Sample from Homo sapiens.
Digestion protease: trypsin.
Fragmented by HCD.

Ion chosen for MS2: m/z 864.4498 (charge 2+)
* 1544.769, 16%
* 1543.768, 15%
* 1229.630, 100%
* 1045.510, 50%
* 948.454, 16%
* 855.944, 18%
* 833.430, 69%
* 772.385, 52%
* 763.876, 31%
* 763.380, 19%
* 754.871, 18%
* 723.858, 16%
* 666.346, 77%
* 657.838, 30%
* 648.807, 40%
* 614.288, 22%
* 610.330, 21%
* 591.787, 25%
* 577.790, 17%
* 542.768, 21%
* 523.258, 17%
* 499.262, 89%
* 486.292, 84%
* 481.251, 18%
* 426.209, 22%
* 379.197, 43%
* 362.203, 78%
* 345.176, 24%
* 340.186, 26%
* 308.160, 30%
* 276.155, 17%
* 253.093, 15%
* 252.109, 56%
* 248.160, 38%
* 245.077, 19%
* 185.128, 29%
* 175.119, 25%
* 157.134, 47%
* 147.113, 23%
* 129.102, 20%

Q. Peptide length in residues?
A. Peptide length = 15 residues.

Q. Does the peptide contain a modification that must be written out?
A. Yep: deamidation on N4.

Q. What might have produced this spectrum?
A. IAPN(deam)GRPFFIDHNTK
Confidence: 0.99

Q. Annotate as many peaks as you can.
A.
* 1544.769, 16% y13 isotope
* 1543.768, 15% y13
* 1229.630, 100% b11
* 1045.510, 50% unknown
* 948.454, 16% unknown
* 855.944, 18% unknown
* 833.430, 69% unknown
* 772.385, 52% y13 2+
* 763.876, 31% y13-NH3 2+
* 763.380, 19% y13-H2O 2+
* 754.871, 18% unknown
* 723.858, 16% y12 2+
* 666.346, 77% y11 2+
* 657.838, 30% y11-NH3 2+
* 648.807, 40% unknown
* 614.288, 22% y5
* 610.330, 21% b6
* 591.787, 25% unknown
* 577.790, 17% unknown
* 542.768, 21% unknown
* 523.258, 17% int(FFID)
* 499.262, 89% y4
* 486.292, 84% unknown
* 481.251, 18% y4-H2O
* 426.209, 22% int(PN(deam)GR)
* 379.197, 43% b4-H2O
* 362.203, 78% y3
* 345.176, 24% y3-NH3
* 340.186, 26% unknown
* 308.160, 30% unknown
* 276.155, 17% unknown
* 253.093, 15% int(DH)
* 252.109, 56% int(HN)
* 248.160, 38% y2
* 245.077, 19% unknown
* 185.128, 29% b2
* 175.119, 25% unknown
* 157.134, 47% a2
* 147.113, 23% y1
* 129.102, 20% y1-H2O

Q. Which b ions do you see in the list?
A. b2, b6 and b11.